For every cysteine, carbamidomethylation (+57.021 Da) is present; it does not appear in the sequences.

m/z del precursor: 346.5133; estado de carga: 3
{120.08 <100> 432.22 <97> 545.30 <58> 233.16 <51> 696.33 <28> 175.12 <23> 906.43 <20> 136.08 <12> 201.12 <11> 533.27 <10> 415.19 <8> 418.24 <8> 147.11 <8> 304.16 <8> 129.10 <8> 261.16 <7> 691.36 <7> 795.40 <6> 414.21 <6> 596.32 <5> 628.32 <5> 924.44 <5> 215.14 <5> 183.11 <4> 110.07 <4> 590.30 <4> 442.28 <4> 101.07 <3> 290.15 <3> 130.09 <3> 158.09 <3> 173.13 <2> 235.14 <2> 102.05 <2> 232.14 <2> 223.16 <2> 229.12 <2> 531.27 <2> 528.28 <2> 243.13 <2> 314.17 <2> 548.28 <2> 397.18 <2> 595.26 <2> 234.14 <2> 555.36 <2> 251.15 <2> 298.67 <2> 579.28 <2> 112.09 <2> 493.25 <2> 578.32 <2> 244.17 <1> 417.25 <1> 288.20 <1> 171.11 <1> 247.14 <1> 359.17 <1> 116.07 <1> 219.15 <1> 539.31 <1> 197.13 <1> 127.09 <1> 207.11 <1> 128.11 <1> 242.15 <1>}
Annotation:
175.12 y1 +R
290.15 y2 +D
418.24 y3 +K
533.27 y4 +D
696.33 y5 +Y
795.40 y6 +V
924.44 y7 +E
243.13 b2 +IE
158.09 y1-NH3
906.43 y7-H2O
215.14 a2
102.05 immonium E
112.09 immonium R-NH3
136.08 immonium Y
Call: IEVYDKDR (very strong)
Precursor error: -0.8 ppm | Bonds covered: 7 of 7 | Observed mass: 1036.518 Da

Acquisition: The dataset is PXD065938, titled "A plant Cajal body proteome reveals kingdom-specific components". Biological source: Nicotiana benthamiana. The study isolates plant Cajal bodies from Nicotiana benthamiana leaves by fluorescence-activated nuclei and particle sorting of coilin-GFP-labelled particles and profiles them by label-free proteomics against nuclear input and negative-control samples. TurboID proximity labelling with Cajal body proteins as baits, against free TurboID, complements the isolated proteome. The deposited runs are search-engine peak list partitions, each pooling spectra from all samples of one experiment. The sample: material: leaf nuclear fractions and isolated Cajal bodies; extract: fluorescence-activated sorted nuclei and particles, crosslink reversed; method: label-free, Orbitrap Exploris 480, top20 HCD; pooled peak list. The sample was digested using trypsin. The peak lists were processed by MaxQuant, which moves fragments of known charge to their 1+ m/z.